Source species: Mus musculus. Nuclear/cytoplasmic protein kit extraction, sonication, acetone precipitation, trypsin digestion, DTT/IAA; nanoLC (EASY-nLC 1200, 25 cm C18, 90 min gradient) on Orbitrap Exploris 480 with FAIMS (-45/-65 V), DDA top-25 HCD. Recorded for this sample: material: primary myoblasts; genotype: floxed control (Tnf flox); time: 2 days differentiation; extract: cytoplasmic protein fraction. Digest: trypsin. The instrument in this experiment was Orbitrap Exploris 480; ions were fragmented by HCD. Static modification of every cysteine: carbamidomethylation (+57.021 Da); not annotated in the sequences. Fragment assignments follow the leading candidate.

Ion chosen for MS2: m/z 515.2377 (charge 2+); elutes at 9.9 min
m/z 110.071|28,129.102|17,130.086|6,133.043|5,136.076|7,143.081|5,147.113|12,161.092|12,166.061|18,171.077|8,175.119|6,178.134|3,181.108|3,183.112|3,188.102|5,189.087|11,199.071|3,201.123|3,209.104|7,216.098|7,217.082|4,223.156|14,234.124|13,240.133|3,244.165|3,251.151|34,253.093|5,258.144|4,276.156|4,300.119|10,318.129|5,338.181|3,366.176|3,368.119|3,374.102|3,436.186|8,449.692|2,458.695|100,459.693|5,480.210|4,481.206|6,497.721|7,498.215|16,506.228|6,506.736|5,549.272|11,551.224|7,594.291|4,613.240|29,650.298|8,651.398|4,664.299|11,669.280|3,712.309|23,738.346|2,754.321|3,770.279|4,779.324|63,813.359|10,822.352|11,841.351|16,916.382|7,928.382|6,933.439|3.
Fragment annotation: 147.113 y1 +K, 276.156 y2 +E, 436.186 y3 +C, 549.272 y4 +L, 664.299 y5 +D, 779.324 y6 +D, 916.382 y7 +H, 458.695 y7^2, 251.151 b2 +LH, 366.176 b3 +D, 481.206 b4 +D, 594.291 b5 +L, 754.321 b6 +C, 129.102 y1-H2O, 130.086 y1-NH3, 258.144 y2-H2O, 449.692 y7-H2O^2, 223.156 a2, 338.181 a3, 506.228 p-H2O^2, 253.093 internal HD, 368.119 internal HDD, 110.071 immonium H, 133.043 immonium C(cam)
Proposed peptide: LHDDLCEK
P(correct): 0.99
Elemental formula: C42H68N12O16S; Precursor mass error: +1.1 ppm; Matched intensity: 54%; Cleavages seen: 7 of 7; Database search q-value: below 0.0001; Protein: Leucine-rich repeat-containing protein 47 (Lrrc47, Q505F5); Protein positions: 361-368